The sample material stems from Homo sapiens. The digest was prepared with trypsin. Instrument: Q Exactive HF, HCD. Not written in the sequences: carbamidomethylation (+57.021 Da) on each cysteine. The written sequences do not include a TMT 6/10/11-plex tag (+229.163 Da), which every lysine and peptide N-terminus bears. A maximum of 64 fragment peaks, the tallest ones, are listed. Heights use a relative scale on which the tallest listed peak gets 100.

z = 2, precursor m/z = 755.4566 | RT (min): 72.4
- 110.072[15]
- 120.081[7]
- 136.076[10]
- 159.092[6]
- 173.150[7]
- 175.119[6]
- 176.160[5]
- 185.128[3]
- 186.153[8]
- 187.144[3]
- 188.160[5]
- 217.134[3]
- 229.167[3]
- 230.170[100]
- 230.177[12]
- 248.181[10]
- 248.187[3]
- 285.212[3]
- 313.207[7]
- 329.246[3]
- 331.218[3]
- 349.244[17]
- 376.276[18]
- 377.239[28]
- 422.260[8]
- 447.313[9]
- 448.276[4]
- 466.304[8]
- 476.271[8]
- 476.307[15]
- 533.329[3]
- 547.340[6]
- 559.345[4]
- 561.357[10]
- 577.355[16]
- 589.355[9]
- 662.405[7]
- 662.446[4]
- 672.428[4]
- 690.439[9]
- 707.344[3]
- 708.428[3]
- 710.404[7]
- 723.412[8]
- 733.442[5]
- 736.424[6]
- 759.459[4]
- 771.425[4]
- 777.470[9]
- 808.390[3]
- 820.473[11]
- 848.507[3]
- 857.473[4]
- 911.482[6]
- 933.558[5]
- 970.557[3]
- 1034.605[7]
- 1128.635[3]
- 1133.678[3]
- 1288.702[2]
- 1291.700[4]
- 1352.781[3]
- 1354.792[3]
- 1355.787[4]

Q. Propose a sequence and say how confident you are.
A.
1. FVTLSATNAK - very high

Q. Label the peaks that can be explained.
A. 120.081: imm F, 230.170: whole tag, 349.244: a1, 376.276: y1, 377.239: b1, 447.313: y2, 476.307: b2, 559.345: b3-H2O, 561.357: y3, 577.355: b3, 662.405: y4, 662.446: a4, 672.428: b4-H2O, 690.439: b4, 733.442: y5, 759.459: b5-H2O, 777.470: b5, 820.473: y6, 848.507: b6, 933.558: y7, 1034.605: y8, 1133.678: y9

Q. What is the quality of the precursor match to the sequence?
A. The calculated m/z comes out at 755.4557, for an error of +1.2 ppm.